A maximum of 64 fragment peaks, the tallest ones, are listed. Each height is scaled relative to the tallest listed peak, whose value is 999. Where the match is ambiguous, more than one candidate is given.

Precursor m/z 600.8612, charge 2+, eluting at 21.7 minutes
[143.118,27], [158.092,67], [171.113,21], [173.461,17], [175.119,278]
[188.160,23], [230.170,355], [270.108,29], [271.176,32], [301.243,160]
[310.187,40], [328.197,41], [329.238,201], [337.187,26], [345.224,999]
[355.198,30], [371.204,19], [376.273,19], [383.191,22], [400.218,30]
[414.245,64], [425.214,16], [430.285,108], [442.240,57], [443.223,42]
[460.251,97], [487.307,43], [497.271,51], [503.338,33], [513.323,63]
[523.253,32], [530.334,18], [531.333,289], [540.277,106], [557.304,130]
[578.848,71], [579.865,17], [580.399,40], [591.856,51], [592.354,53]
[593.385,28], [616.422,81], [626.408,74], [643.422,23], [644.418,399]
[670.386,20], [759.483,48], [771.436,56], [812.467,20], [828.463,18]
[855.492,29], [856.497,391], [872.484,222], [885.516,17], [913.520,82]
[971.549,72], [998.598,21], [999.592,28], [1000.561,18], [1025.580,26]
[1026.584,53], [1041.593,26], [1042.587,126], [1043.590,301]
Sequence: (tmt)-VTTLPN(deam)GLR
How sure: 0.99
Modified residues: a TMT 6/10/11-plex tag on the N-terminus and deamidation on N6; Theoretical neutral mass: 1199.7077 Da; Matched intensity: 76%; Cleavages seen: 8 of 8; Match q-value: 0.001; Neutral mass: 1199.708 Da; Order taken from the database: none
Marked peaks:
- 175.119: y1
- 345.224: y3
- 460.251: y4
- 557.304: y5
- 670.386: y6
- 771.436: y7
- 872.484: y8
- 329.238: b1
- 430.285: b2
- 531.333: b3
- 644.418: b4
- 856.497: b6
- 913.520: b7
- 158.092: y1-NH3
- 271.176: y2-NH3
- 328.197: y3-NH3
- 442.240: y4-H2O
- 443.223: y4-NH3
- 540.277: y5-NH3
- 513.323: b3-H2O
- 626.408: b4-H2O
- 301.243: a1
- 503.338: a3
- 616.422: a4
- 591.856: parent-H2O^2+
- 143.118: internal GL-CO
- 171.113: internal GL
- 270.108: internal PN(deam)G
- 383.191: internal LPN(deam)G
- 230.170: intact tag
- 592.354: parent-H2O^2+ M+1

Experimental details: Organism: Arabidopsis thaliana. Experimental condition: material: seedling. Proteins were cut into peptides with trypsin. Precursors were fragmented using HCD; instrument: Q Exactive.